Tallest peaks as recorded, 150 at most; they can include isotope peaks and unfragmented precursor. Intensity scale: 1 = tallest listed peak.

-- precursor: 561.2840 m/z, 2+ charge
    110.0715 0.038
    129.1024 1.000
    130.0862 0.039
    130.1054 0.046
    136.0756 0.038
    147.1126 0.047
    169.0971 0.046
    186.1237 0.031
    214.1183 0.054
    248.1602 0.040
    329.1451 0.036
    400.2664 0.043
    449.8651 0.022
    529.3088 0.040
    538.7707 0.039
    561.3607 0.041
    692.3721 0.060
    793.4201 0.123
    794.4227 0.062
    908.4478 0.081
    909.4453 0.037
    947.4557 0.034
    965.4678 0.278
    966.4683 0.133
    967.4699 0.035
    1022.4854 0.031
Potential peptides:
1. [Carbamidomethyl]-VGDTYERPK	0.75
Neutral mass: 1120.553 Da
Fragment ions: 147.1126 (y1) | 400.2664 (y3) | 529.3088 (y4) | 692.3721 (y5) | 793.4201 (y6) | 908.4478 (y7) | 965.4678 (y8) | 214.1183 (b2) | 329.1451 (b3) | 130.0862 (y1-17) | 947.4557 (y8-18) | 129.1024 (a1) | 186.1237 (a2) | 136.0756 (immonium Y) | 130.1054 (a1+i) | 794.4227 (y6+i) | 909.4453 (y7+i) | 966.4683 (y8+i) | 967.4699 (y8+2i)

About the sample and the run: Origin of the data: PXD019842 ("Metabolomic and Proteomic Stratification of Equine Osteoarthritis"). Material from Equus caballus was analysed. Sample details: material: synovial fluid; extract: ProteoMiner depleted. The peptides come from proteins digested with trypsin. The mass spectrometer used for acquisition was Q Exactive.